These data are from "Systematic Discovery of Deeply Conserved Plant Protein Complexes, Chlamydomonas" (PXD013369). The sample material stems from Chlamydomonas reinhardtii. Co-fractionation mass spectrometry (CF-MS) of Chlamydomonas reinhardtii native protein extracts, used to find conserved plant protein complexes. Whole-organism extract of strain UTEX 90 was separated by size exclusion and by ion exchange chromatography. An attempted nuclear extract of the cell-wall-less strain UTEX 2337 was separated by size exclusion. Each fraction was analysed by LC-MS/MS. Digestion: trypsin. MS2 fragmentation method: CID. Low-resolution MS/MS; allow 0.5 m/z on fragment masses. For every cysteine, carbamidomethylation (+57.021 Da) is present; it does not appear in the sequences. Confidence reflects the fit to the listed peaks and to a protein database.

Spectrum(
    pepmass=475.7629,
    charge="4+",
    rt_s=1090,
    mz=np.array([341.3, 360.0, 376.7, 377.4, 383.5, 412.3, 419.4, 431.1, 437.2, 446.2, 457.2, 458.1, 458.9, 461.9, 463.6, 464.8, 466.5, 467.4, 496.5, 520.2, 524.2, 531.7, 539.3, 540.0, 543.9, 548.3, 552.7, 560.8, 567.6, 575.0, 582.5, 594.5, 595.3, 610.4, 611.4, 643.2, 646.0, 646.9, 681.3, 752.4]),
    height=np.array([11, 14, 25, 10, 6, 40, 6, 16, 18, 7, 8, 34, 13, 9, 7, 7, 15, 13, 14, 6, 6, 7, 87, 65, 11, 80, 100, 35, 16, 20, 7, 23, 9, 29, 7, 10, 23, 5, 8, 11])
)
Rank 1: AEAAAPVAAAPATPHAEVKK
Probability correct: 90%
Modified residues: none; Theoretical neutral mass: 1899.0214 Da; Matched intensity: 31%; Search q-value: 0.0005; Neutral mass: 1899.022 Da; Stretches of unproven order: A1-E2, A4-V7, P11-K20
Labelled peaks:
y10(3+) 360.0
b10(2+) 412.3
y13(3+) 431.1
b12(2+) or y15(3+) 496.5
y10(2+) 539.3
y17(3+) 543.9
y18(3+) 567.6
y11(2+) 575.0
y13(2+) 646.0
b8 681.3
b9 752.4